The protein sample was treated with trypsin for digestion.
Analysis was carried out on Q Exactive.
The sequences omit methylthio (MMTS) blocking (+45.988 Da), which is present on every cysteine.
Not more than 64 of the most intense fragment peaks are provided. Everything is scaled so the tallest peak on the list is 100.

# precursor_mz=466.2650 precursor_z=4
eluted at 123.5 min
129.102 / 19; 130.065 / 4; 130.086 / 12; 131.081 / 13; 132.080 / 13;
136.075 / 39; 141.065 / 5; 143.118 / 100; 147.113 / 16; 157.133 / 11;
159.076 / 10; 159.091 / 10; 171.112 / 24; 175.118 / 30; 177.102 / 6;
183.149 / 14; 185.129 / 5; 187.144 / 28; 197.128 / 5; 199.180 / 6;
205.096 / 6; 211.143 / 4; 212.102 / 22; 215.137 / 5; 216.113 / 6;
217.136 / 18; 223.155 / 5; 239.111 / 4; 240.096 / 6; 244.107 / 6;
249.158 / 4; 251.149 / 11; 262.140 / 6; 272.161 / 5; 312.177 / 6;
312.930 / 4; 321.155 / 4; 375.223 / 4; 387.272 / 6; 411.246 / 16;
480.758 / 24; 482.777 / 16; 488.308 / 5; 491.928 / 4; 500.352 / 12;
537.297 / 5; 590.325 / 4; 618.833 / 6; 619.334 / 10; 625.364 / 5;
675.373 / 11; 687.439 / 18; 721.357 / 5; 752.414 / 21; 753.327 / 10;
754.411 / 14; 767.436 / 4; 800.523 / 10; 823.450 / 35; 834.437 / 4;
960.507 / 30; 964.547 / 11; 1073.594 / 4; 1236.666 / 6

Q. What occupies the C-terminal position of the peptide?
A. R (arginine).

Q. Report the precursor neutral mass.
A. 1861.031 Da. Working: subtract the proton mass 1.00728 from the m/z, then multiply by 4.

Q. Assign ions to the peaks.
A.
175.118	y1 +R
312.177	y2 +H
411.246	y3 +V
752.414	y6 +NNI
823.450	y7 +A
960.507	y8 +H
480.758	y8^2
1073.594	y9 +L
537.297	y9^2
1236.666	y10 +Y
618.833	y10^2
675.373	y11^2 +I
767.436	y13^2 +AL
171.112	b2 +GI
143.118	a2
131.081	internal-AS-28
141.065	internal-AS-18
157.133	internal-IA-28
159.076	internal-AS
185.129	internal-IA
223.155	internal-LH-28
251.149	internal-LH
272.161	internal-IAS
136.075	imm Y

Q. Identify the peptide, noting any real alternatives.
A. GIASALIYLHANNIVHR, secure
Likely co-fragmented peptide: FGWDTHGVPIEHIIDK, 4+, precursor 466.74. Ions: y1 147.113, b2 205.096, y2 262.140, y3 375.223, y4 488.308, y5 625.364, y6 754.411, y8 964.547